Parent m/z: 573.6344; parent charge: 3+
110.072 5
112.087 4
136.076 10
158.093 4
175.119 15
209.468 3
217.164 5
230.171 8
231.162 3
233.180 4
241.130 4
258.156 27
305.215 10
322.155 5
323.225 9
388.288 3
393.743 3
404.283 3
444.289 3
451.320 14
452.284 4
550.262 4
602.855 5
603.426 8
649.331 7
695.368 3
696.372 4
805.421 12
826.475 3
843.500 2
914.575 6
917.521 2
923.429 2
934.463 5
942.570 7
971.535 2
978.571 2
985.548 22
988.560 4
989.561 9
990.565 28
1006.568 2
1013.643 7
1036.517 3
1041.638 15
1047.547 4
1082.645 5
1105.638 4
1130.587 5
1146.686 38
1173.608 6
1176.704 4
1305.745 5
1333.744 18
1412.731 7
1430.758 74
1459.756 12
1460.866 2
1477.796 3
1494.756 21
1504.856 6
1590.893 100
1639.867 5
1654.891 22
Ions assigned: 175.119 = y1; 322.155 = y2; 231.162 = b1^2; 1006.568 = b6; 1105.638 = b7; 158.093 = y1-NH3; 258.156 = y2-CH4SO; 550.262 = y4-CH4SO; 649.331 = y5-CH4SO; 805.421 = y7-CH4SO; 934.463 = y8-CH4SO; 1047.547 = y9-CH4SO; 843.500 = b5-CH4SO; 942.570 = b6-CH4SO; 988.560 = b6-H2O; 1041.638 = b7-CH4SO; 1333.744 = b9-CH4SO; 978.571 = a6; 112.087 = imm. R-NH3; 136.076 = imm. Y; 305.215 = cleaved tag
Proposed peptide: [TMTpro]-RM[Oxidation]IEGVVYEM[Oxidation]R 0.90
Modifications: a TMTpro tag on the N-terminus, oxidation on M2 and oxidation on M10
Calculated monoisotopic mass: 1717.8816 Da
Precursor error: -0.1 ppm
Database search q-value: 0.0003
Source protein: Myosin-binding protein C, cardiac-type (LOC103059827, A0A9F2QZM3)
Protein positions: 147-157
Measured neutral mass: 1717.881 Da

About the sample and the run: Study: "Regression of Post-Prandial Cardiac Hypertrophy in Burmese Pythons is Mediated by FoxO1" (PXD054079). The biological material was derived from Python bivittatus. Sample details: material: heart ventricle tissue; mixed: pooled feeding timepoints (TMT multiplex). The protein sample was treated with trypsin for digestion. The instrument used was Q Exactive HF-X. Multiply charged fragments may be listed at their singly charged m/z, since the data were charge-deconvoluted.